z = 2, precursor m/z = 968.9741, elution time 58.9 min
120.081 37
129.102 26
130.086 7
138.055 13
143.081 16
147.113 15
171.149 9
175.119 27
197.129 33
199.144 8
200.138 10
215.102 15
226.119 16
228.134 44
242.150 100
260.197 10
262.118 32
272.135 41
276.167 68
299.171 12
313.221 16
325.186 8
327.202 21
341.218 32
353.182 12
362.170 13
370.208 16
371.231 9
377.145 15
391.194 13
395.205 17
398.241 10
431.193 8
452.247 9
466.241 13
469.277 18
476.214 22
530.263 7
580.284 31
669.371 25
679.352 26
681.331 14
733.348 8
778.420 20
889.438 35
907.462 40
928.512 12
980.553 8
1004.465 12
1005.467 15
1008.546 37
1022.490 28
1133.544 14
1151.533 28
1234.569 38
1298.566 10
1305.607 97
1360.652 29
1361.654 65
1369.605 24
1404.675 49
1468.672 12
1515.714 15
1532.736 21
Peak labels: y_1 at 175.119, y_3 at 395.205, y_4 at 466.241, y_5 at 580.284, y_6 at 679.352, y_7 at 778.420, y_8 at 907.462, y_9 at 1022.490, y_10 at 1151.533, y_11 at 1298.566, y_12 at 1369.605, y_13 at 1468.672, b_2 at 143.081, b_3 at 242.150, b_4 at 341.218, b_5 at 469.277, y_9-NH3 at 1005.467, y_11-CH4SO at 1234.569, y_12-CH4SO at 1305.607, y_13-CH4SO at 1404.675, y_14-CH4SO at 1532.736, b_5-NH3 at 452.247, a_4 at 313.221, int. QVA at 299.171, int. VVQ at 327.202, int. AVVQ at 398.241
What it could be:
1. AAVVQVAM[Oxidation]EDEVVNAGYR, probability 0.99
Modified residues: oxidation on M8; Elemental formula: C82H133N23O29S; Precursor mass error: -1.2 ppm; Intensity explained: 48%; Bond coverage: 15 of 17; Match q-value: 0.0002; Protein: PpiC domain-containing protein (TDE_2526, Q73JW1); Residues: 67-84; Neutral mass: 1935.934 Da

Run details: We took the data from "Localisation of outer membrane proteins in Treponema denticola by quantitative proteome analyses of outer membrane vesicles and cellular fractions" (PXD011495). Species of origin: Treponema denticola ATCC 35405. Sample conditions: strain: ATCC 35405. Enzyme: trypsin. The peptides were measured on Q Exactive.